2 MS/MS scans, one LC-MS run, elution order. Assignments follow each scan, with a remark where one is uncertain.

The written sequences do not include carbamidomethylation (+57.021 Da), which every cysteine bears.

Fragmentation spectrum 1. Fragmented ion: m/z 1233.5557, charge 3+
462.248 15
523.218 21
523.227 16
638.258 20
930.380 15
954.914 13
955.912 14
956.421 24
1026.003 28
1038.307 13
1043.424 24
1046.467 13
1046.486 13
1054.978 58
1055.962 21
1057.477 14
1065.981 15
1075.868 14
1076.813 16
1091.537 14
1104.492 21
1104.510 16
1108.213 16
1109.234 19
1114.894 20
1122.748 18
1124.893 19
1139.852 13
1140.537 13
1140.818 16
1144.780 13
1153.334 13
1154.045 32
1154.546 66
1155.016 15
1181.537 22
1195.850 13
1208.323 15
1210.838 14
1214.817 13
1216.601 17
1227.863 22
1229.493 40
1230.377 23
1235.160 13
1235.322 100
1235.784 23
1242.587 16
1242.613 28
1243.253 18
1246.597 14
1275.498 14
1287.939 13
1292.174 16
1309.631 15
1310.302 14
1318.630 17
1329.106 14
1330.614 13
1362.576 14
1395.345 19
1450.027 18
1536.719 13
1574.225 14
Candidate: MYFLTAHHCGMGTASTAASIVVYWNYQN(deam)STCR
Probability: 85%
Peak identities: {"y4": 523.227, "y5": 638.258, "b18++": 954.914, "y8": 1043.424, "b20++": 1054.978, "b21++": 1104.510, "b22++": 1154.045, "b22++ M+1": 1154.546, "prec-NH3+++": 1227.863, "y9": 1229.493}

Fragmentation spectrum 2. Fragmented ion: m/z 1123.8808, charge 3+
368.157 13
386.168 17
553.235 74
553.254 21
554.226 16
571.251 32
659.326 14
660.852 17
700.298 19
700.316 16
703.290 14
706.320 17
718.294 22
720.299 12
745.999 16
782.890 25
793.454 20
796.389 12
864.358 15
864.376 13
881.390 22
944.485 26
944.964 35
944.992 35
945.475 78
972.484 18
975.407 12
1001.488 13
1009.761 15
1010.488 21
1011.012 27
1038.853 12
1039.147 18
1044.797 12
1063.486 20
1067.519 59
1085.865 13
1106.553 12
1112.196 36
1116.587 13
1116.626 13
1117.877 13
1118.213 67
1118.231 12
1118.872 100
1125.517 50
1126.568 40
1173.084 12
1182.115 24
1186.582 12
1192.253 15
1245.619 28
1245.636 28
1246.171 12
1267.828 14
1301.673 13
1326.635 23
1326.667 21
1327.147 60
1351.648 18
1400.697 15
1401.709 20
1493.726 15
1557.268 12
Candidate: EQQNAFYEILNMPNLN(deam)EEQRN(deam)GFIQSLK
Probability: 25%
Other possibilities: EQQNAFYEILNMPNLNEEQRN(deam)GFIQ(deam)SLK (25%); EQQNAFYEILNMPNLN(deam)EEQRNGFIQ(deam)SLK (15%); EQQNAFYEILNMPNLNEEQ(deam)RN(deam)GFIQSLK (5%)
Peak identities for the first candidate: {"b3-H2O": 368.157, "b3": 386.168, "b5-H2O": 553.235, "b5-NH3": 554.226, "b5": 571.251, "y11++": 660.852, "b6-H2O": 700.298, "y13++": 782.890, "b7-NH3": 864.358, "b7": 881.390, "y16++": 944.964, "y17-H2O++": 1001.488, "y17++": 1010.488, "y18++": 1067.519, "prec-H2O+++": 1117.877, "prec-NH3+++": 1118.213, "y22++": 1326.667}

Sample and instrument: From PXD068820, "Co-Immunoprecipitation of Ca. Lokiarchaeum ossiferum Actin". The origin of the sample is Candidatus Lokiarchaeum ossiferum. Cleaved with trypsin. MS used: timsTOF HT.